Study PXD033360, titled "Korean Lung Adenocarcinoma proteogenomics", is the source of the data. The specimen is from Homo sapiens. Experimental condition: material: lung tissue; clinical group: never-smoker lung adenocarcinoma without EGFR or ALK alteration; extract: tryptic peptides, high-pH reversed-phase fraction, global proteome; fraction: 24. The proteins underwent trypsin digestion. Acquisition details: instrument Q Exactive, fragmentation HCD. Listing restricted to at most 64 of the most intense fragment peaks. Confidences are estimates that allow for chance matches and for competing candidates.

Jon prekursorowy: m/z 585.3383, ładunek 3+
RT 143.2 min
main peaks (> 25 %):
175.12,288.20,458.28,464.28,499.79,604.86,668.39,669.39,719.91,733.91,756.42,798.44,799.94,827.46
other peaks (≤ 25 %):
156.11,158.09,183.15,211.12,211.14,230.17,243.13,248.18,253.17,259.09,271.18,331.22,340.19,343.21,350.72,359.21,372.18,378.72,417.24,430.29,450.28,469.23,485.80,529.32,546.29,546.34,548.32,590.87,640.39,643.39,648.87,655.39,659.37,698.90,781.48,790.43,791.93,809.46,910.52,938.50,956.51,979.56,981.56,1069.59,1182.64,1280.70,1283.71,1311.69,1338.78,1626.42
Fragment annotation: 175.12: y1; 288.20: y2; 417.24: y3; 546.29: y4; 659.37: y5; 756.42: y6; 378.72: y6^2; 827.46: y7; 956.51: y8; 1069.59: y9; 648.87: y11^2; 359.21: b1; 458.28: b2; 529.32: b3; 343.21: b4^2; 464.28: b6^2; 499.79: b7^2; 548.32: b8^2; 604.86: b9^2; 669.39: b10^2; 733.91: b11^2; 158.09: y1-NH3; 271.18: y2-NH3; 809.46: y7-H2O; 938.50: y8-H2O; 668.39: b4-NH3; 781.48: b5-NH3; 910.52: b6-NH3; 981.56: b7-NH3; 331.22: a1; 430.29: a2; 183.15: int. PL-CO; 211.14: int. PL; 243.13: int. LE; 259.09: int. EE; 340.19: int. PLE; 372.18: int. LEE; 469.23: int. PLEE; 230.17: whole tag
Sequence: [TMT6plex]-EVARLEAPLEELR
Reliability: 99%
Modifications: a TMT 6/10/11-plex tag on the N-terminus
Elemental formula: C74[13C]4H133N20[15N]O24
Calculated monoisotopic mass: 1752.9937 Da
Explained intensity: 79%
Species: Homo sapiens
Observed mass: 1752.993 Da
Residues whose order the peaks leave open: none